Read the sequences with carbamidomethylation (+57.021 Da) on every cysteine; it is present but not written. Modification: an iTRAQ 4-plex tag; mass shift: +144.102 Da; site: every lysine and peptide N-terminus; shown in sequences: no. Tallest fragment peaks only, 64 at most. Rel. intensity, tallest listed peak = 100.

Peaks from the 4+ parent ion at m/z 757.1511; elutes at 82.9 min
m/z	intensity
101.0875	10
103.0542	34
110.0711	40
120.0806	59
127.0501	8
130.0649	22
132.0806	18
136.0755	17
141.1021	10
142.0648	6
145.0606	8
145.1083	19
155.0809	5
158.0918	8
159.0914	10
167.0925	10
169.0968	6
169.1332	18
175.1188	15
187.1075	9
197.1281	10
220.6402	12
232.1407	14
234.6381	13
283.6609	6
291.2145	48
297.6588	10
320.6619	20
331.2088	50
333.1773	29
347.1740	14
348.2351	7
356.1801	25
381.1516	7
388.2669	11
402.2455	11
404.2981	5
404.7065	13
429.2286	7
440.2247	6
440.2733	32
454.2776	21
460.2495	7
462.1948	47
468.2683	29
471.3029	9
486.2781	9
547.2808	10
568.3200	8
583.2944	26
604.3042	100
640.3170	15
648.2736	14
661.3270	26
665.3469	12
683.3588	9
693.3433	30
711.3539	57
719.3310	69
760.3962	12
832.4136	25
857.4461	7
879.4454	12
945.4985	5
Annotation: 110.0711 (imm H); 120.0806 (imm F); 127.0501 (SG-H2O internal); 141.1021 (AP-CO internal); 145.0606 (SG internal); 145.1083 (cleaved tag); 158.0918 (y1-NH3); 169.0968 (AP internal); 169.1332 (PV-CO internal); 175.1188 (y1); 187.1075 (VS internal); 197.1281 (PV internal); 232.1407 (b1); 234.6381 (b3++); 320.6619 (b5++); 331.2088 (b2); 347.1740 (b6-H2O++); 356.1801 (b6++); 381.1516 (HN(deam)GA internal); 402.2455 (EK internal); 404.7065 (b7++); 440.2247 (b8++); 440.2733 (a3); 460.2495 (y4); 468.2683 (b3); 547.2808 (y5); 583.2944 (b4); 604.3042 (y6); 640.3170 (b5); 683.3588 (a6); 693.3433 (b6-H2O); 711.3539 (b6); 719.3310 (y7); 832.4136 (y8); 879.4454 (b8); 945.4985 (y9)
Ranking:
* SVHN(deam)GAPAPVSGEKDVVFLLDGSEGVR - 99%
PTMs: deamidation on N4
Chemical formula: C127[13C]6H213N35[15N]2O43
Theoretical neutral mass: 3024.5760 Da
Precursor error: -0.2 ppm
Explained intensity: 65%
Backbone bonds with an ion: 15 of 26
Taxon: Homo sapiens
Observed mass: 3024.575 Da
Order not fixed by the main ion series: P9-F18, E24-V26

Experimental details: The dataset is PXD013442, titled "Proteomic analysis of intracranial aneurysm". Organism(s): Homo sapiens. Sample conditions: material: brain vessel tissue; groups in itraq mix: control and three intracranial aneurysm subgroups (pooled). Proteins were subjected to digestion with trypsin. MS/MS on LTQ Orbitrap, fragmentation by HCD.